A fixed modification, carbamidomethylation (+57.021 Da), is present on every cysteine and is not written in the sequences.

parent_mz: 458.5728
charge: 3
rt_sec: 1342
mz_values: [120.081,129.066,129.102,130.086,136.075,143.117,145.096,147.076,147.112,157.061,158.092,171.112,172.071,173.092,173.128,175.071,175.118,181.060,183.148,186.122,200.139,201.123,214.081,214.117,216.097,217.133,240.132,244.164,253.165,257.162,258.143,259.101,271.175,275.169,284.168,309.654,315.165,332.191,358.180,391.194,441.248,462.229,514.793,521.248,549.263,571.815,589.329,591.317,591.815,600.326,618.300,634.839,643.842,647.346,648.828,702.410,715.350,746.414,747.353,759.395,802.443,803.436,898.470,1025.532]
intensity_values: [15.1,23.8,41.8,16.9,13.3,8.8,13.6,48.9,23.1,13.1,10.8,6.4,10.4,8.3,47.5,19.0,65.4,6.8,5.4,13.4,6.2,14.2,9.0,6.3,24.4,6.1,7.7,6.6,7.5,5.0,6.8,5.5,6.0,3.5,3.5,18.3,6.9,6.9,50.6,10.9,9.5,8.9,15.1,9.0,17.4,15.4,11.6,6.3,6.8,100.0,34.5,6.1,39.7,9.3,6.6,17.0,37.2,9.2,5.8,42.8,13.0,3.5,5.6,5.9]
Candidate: SSGNIRPLSASER
Reliability: 99%
Mods: none; Error: -6.8 ppm; Share of listed intensity explained: 49%; Bonds covered: 9 of 12; Stretches of unproven order: I5-R6, P7-L8, S11-E12
Fragment assignments: 147.08: a2 | 157.06: b2-H2O | 158.09: y1-NH3 | 172.07: GN internal | 173.13: LS-CO internal | 175.07: b2 | 175.12: y1 | 201.12: LS internal | 214.08: b3-H2O | 259.10: SGN internal | 391.19: y3 | 462.23: y4 | 514.79: y9^2+ | 549.26: y5 | 571.82: y10^2+ | 591.32: y11-H2O^2+ | 591.82: y11-NH3^2+ | 600.33: y11^2+ | 634.84: y12-H2O^2+ | 643.84: y12^2+ | 759.40: y7 | 898.47: y8-NH3

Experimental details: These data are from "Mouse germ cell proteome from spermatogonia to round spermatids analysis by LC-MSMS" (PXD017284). Organism of origin: Mus musculus. Sample conditions: material: male germ cells; fraction: fraction 3. Proteins were cut into peptides with trypsin. Which instrument and fragmentation? Q Exactive HF and HCD.